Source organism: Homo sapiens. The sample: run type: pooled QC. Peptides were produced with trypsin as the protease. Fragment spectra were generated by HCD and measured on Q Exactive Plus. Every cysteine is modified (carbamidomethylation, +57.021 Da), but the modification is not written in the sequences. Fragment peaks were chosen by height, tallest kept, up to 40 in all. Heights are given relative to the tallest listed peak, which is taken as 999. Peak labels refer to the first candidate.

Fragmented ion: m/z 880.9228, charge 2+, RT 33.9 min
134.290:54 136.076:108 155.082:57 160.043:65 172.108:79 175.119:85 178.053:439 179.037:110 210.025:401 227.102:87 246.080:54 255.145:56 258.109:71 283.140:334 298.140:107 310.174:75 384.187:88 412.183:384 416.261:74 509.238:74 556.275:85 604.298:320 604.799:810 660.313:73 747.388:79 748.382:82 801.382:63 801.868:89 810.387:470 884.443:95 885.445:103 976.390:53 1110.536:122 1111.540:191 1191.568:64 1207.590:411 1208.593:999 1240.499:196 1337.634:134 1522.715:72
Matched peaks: 175.12 = y1 +R, 416.26 = y3 +LQ, 747.39 = y6 +MAE, 884.44 = y7 +H, 1110.54 = y9 +PE, 1207.59 = y10 +P, 604.30 = y10 2+, 660.31 = y11-NH3 2+, 885.45 = y7 isotope
ID: AAPGQEPPEHMAELQR [90%]
Chemical formula: C74H117N23O25S
Calculated monoisotopic mass: 1759.8312 Da
Share of listed intensity explained: 19%
Backbone bonds with an ion: 6 of 15
Protein match: Sulfhydryl oxidase 1 (QSOX1, O00391)
Protein positions: 615-630